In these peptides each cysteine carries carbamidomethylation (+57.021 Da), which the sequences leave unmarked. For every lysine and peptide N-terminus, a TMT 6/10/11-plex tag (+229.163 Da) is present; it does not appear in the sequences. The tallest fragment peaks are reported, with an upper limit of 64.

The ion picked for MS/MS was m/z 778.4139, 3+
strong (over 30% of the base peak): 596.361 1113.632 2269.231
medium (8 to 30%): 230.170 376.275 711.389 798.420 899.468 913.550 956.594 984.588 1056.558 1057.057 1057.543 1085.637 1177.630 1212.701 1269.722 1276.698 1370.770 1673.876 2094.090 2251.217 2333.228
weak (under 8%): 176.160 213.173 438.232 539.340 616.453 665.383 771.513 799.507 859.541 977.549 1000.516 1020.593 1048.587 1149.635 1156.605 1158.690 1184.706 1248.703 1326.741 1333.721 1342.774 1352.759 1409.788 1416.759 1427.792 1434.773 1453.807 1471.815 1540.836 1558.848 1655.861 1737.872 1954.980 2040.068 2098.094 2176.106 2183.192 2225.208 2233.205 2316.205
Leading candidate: M[+15.9949]KENAEVGTTSN[+0.9840]GYK
ID confidence: 99%
Alternatives: none
Mods: oxidation on M1 and deamidation on N12
Matched intensity: 61%
Cleavages seen: 11 of 14
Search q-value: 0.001
Protein match: Desmocollin-2 (DSC2, Q02487)
Residues: 480-494
Order not shown by the fragments: M1-N4
Peak assignments: 230.170: cleaved tag, 376.275: y1, 539.340: y2, 596.361: y3, 711.389: y4, 798.420: y5, 799.507: b3-CH4SO, 899.468: y6, 913.550: b4-CH4SO, 977.549: b4, 984.588: b5-CH4SO, 1000.516: y7, 1020.593: a5, 1048.587: b5, 1057.543: y8, 1113.632: b6-CH4SO, 1149.635: a6, 1156.605: y9, 1177.630: b6, 1212.701: b7-CH4SO, 1248.703: a7, 1269.722: b8-CH4SO, 1276.698: b7, 1333.721: b8, 1370.770: b9-CH4SO, 1416.759: b9-H2O, 1434.773: b9, 1471.815: b10-CH4SO, 1558.848: b11-CH4SO, 1673.876: b12-CH4SO, 1737.872: b12, 2333.228: prec

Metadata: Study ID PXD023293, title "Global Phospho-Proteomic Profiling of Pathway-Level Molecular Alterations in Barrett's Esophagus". The material is from Homo sapiens. enzyme=trypsin. These spectra were measured on Q Exactive HF-X. The peak lists were processed by MaxQuant, which moves fragments of known charge to their 1+ m/z.